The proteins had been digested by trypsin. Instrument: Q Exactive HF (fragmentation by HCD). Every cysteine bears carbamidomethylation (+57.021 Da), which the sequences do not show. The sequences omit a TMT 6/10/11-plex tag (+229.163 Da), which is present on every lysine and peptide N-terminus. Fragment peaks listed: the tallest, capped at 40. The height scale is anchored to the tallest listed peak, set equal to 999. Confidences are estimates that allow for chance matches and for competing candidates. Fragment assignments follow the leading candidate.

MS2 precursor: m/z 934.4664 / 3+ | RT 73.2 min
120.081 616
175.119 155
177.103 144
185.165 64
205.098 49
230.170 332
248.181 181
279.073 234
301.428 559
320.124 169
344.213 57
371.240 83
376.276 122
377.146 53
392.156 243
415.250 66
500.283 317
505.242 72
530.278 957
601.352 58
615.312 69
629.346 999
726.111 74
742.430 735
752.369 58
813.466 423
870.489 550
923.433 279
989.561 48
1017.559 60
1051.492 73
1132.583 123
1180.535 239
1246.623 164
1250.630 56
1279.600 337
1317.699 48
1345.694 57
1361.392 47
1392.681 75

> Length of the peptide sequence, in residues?
The peptide is 24 residues long.

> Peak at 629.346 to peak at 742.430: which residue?
The gap amounts to 113.084; the matching residue is leucine or isoleucine (L/I) at residue mass 113.084.

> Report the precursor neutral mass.
Evaluating 3 × (m/z − 1.00728) gives 2800.377 Da.

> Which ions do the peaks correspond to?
[(175.12, "y1"), (344.21, "b1"), (415.25, "b2"), (530.28, "b3"), (629.35, "b4"), (742.43, "b5"), (813.47, "b6"), (870.49, "b7"), (1017.56, "b8"), (1132.58, "b9"), (1246.62, "b11"), (1345.69, "b12"), (371.24, "y3-CH4SO"), (500.28, "y4-CH4SO"), (615.31, "y5-CH4SO"), (752.37, "y6-CH4SO"), (923.43, "y8-CH4SO"), (1051.49, "y9-CH4SO"), (1180.54, "y10-CH4SO"), (1279.60, "y11-CH4SO"), (1392.68, "y12-CH4SO"), (601.35, "a4"), (989.56, "a8"), (1317.70, "a12"), (177.10, "GF-CO internal"), (205.10, "GF internal"), (320.12, "GFD internal"), (377.15, "GFDG internal"), (120.08, "F immonium"), (230.17, "intact tag")]

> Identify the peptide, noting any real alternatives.
NADVIAGFDGGVIVEQGNHDELM[Oxidation]R, 99%

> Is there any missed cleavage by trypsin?
The peptide contains none.

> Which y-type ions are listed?
y1.